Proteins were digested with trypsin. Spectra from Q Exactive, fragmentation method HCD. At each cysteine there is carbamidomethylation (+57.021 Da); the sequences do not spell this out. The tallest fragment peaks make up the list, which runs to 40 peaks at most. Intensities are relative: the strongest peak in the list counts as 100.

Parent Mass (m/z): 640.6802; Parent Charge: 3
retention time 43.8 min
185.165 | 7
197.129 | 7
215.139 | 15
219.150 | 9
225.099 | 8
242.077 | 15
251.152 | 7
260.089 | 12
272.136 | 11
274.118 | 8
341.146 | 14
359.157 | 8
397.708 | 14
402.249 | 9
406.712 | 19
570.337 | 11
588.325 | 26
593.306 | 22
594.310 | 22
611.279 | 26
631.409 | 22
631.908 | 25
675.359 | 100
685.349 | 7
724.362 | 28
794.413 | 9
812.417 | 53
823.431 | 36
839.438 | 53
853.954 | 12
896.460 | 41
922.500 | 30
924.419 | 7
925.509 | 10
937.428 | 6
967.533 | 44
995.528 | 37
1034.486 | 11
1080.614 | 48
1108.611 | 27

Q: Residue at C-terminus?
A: Residue: arginine (R).

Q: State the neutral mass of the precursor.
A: Applying (m/z − 1.00728) × 3 yields 1919.019 Da.

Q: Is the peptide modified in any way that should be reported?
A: Nope.

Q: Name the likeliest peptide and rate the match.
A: GGVSLRPGDGVIHSWLNR 0.99

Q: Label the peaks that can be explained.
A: 675.359 [y5+] | 839.438 [b9+] | 812.417 [y6+] | 1080.614 [a12+] | 967.533 [a11+] | 896.460 [b10+] | 995.528 [b11+] | 1108.611 [b12+] | 588.325 [y4+] | 406.712 [y6++] | 397.708 [y6-H2O++] | 853.954 [y15++] | 570.337 [b6+] | 272.136 [y2-NH3+] | 925.509 [y7+] | 794.413 [y6-H2O+] | 402.249 [y3+] | 274.118 [internal SW] | 225.099 [internal HS] | 251.152 [internal IH]

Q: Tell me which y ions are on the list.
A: y3, y4, y5, y6, y7 and y15.

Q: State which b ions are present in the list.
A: b6, b9, b10, b11 and b12.